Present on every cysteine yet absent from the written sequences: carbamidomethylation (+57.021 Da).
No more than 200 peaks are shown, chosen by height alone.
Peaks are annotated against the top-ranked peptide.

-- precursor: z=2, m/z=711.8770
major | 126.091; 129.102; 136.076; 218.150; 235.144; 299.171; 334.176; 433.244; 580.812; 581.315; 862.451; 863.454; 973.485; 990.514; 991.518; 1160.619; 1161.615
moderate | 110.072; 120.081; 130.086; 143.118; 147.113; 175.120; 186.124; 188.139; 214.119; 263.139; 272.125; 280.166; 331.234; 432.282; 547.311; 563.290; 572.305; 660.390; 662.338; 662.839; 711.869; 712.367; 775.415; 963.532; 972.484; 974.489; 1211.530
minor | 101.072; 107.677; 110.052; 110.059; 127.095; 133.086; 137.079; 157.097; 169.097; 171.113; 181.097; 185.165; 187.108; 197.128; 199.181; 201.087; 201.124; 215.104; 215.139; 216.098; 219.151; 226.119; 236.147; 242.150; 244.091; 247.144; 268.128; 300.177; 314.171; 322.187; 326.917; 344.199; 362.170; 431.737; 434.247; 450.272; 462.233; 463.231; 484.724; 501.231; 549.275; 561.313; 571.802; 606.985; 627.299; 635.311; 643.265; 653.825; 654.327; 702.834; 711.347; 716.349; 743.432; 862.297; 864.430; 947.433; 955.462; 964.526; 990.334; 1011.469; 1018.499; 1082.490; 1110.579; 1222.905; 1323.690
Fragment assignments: imm(Q) 101.072 | imm(K(ac)-NH3) 126.091 | imm(K(ac)-NH3) 13C 127.095 | y1-H2O 129.102 | y1-NH3 130.086 | imm(Y) 136.076 | imm(Y) 13C 137.079 | imm(K(ac)) 143.118 | y1 147.113 | internal-TL-H2O 197.128 | y2-NH3 201.124 | internal-TL 215.139 | internal-QS 216.098 | y2 218.150 | y2 13C 219.151 | a2 235.144 | a2 13C 236.147 | b2 263.139 | internal-K(ac)Q 299.171 | internal-K(ac)Q 13C 300.177 | y6-NH3++ 322.187 | y3 331.234 | internal-YK(ac) 334.176 | y4 432.282 | b3 433.244 | b3 13C 434.247 | internal-YK(ac)Q 462.233 | internal-K(ac)QSD 501.231 | y5 547.311 | y10-H2O++ 571.802 | y10-NH3++ 572.305 | y10++ 580.812 | y10++ 13C 581.315 | y11-NH3++ 653.825 | y11-NH3++ 13C 654.327 | y6 660.390 | y11++ 662.338 | y11++ 13C 662.839 | y7 775.415 | y8 862.451 | y8 13C 863.454 | y9-NH3 973.485 | y9-NH3 13C 974.489 | y9 990.514 | y9 13C 991.518 | y10 1160.619 | y10 13C 1161.615 | y11 1323.690
Match: VYK(ac)QSDLDTLAK, 99%
Molecular formula: C63H103N15O22
Monoisotopic mass: 1421.7402 Da
Species: Homo sapiens
Order taken from the database: none

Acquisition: The sample is from Homo sapiens. The sample: method: Q Exactive, LC-MS/MS. The protease used was trypsin. Frag. method: HCD.